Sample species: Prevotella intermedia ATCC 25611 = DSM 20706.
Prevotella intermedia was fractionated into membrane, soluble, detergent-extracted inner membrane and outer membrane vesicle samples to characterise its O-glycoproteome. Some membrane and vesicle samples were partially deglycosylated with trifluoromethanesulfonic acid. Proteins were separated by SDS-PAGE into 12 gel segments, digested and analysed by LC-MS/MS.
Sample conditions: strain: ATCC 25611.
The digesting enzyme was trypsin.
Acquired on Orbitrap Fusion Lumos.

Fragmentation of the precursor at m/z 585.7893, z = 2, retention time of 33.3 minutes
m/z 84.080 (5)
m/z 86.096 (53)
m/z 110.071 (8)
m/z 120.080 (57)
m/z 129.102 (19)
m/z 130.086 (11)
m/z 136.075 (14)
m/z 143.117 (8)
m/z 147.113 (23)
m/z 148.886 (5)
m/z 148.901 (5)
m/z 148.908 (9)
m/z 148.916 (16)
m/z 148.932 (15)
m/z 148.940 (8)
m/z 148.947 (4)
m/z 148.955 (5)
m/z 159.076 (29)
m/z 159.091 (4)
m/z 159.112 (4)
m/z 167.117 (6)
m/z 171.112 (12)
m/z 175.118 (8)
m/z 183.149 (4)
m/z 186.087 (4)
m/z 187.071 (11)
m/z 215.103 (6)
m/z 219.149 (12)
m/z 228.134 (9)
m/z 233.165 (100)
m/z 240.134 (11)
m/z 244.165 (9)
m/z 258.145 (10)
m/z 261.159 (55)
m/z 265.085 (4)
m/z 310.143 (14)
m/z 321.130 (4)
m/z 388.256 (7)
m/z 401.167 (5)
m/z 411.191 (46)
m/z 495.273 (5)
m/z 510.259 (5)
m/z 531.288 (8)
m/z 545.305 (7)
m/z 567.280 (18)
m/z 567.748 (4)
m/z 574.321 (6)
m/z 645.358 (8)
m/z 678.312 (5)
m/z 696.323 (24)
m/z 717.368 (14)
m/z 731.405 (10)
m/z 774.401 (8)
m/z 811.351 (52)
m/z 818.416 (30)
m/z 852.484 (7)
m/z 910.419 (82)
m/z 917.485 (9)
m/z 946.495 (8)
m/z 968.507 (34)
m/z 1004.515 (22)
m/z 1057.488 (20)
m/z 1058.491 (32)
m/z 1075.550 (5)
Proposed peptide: IFVDEGVTM(+31.99)K (probable, 90%)
Elemental formula: C51H83N11O18S
Theoretical neutral mass: 1169.5638 Da
Precursor error: +0.2 ppm
Matched intensity: 63%
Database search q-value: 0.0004
Source protein: Large ribosomal subunit protein uL22 (rplV, A0A0H5B632)
Taxon: Prevotella intermedia
Precursor neutral mass: 1169.564 Da
Order not shown by the fragments: none
Annotation: 147.113 [y1+] | 310.143 [y2+] | 411.191 [y3+] | 510.259 [y4+] | 567.280 [y5+] | 696.323 [y6+] | 811.351 [y7+] | 910.419 [y8+] | 1057.488 [y9+] | 261.159 [b2+] | 129.102 [y1-H2O+] | 130.086 [y1-NH3+] | 678.312 [y6-H2O+] | 233.165 [a2+] | 159.076 [int(EG-CO)] | 187.071 [int(EG)] | 215.103 [int(VD)] | 240.134 [int(GVT-H2O)] | 258.145 [int(GVT)] | 265.085 [int(TM(+31.99))] | 401.167 [int(VDEG)] | 84.080 [Imm-K-NH3] | 86.096 [Imm-L/I] | 120.080 [Imm-F]